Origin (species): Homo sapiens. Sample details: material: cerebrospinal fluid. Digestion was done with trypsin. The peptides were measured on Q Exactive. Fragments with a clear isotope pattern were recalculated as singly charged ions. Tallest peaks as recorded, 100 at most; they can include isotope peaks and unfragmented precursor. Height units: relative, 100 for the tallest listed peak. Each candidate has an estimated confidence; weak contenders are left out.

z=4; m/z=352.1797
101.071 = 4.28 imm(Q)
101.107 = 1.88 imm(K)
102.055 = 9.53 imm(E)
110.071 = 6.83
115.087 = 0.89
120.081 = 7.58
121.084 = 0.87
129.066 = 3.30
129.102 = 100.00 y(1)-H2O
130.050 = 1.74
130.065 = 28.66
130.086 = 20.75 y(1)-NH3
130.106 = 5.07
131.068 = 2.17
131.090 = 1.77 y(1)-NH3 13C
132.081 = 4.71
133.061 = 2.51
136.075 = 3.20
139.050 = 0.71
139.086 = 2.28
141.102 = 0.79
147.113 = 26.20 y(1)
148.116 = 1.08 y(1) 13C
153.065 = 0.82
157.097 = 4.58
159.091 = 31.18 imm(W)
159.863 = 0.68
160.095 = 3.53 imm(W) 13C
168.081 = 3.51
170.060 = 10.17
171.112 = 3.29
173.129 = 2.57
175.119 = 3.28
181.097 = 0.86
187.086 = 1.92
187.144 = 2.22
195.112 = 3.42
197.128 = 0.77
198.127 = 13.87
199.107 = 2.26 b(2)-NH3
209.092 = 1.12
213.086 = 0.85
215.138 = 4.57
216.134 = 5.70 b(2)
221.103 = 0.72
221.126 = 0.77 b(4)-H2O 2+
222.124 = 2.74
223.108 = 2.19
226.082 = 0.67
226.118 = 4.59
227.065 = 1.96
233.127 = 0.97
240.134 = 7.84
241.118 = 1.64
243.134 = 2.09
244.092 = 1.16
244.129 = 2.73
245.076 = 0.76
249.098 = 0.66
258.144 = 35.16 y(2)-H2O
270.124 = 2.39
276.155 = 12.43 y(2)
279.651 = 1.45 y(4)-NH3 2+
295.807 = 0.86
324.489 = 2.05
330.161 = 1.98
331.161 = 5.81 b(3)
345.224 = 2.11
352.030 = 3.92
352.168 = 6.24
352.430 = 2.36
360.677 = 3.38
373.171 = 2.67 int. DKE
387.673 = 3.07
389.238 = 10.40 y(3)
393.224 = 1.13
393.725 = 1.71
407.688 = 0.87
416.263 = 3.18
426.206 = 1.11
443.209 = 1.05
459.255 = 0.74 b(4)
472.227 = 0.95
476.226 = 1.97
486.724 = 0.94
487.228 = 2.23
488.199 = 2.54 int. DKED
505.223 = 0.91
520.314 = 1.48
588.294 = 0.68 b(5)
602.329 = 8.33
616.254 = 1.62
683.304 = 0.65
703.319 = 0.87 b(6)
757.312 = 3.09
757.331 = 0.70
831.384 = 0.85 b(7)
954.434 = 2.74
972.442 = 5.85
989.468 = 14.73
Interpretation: SKDKEDQWLEK
ID confidence: confident
Chemical formula: C61H96N16O22
Explained intensity: 54%
Bonds covered: 9 of 10
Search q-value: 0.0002
Observed mass: 1404.690 Da
Order taken from the database: S1-K2